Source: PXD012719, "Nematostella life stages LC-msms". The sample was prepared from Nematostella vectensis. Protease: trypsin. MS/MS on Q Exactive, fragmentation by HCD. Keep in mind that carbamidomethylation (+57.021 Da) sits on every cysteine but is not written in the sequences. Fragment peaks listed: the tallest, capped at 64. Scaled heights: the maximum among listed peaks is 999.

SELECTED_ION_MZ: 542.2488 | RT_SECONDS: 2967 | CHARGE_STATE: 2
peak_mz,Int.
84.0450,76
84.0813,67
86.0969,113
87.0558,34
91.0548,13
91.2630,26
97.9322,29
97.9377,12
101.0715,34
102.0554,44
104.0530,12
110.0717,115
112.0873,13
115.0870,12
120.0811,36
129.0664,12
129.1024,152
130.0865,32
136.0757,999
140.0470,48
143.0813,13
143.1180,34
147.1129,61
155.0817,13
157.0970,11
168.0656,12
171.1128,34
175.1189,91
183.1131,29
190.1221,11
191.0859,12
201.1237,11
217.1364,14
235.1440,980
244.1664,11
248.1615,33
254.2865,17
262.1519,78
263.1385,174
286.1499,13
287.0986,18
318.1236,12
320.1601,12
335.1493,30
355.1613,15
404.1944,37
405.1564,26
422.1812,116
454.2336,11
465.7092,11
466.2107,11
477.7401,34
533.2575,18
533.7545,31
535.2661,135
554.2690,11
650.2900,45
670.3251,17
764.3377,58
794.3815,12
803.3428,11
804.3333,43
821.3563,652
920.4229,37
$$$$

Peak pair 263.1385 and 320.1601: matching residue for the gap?
gap=57.0216; residue=glycine (G); residue mass=57.0215

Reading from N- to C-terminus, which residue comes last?
R, arginine.

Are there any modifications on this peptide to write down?
No reportable modification.

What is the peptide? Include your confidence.
YVGNDISCR
Chance of being right: 99%
Competing matches: n/a

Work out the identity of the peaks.
mz,ion
136.0757,imm(Y)
235.1440,a(2)
821.3563,y(7)
263.1385,b(2)
129.1024,int. VG-CO
535.2661,y(4)
422.1812,y(3)
86.0969,imm(L/I)
175.1189,y(1)
764.3377,y(6)
650.2900,y(5)
804.3333,y(7)-NH3
920.4229,y(8)
87.0558,imm(N)
335.1493,y(2)
183.1131,int. IS-H2O
405.1564,y(3)-NH3
287.0986,int. GND
112.0873,imm(R-NH3)
318.1236,y(2)-NH3
320.1601,b(3)
157.0970,int. VG
803.3428,y(7)-H2O
201.1237,int. IS

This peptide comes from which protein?
ADAM10 endopeptidase (NEMVEDRAFT_v1g175837, A7SZR7), residues 491 to 499.

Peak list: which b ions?
b2 and b3.

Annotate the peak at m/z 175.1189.
At m/z 175.1189 the ion is y(1), which denotes the last residue (R), charge 1+.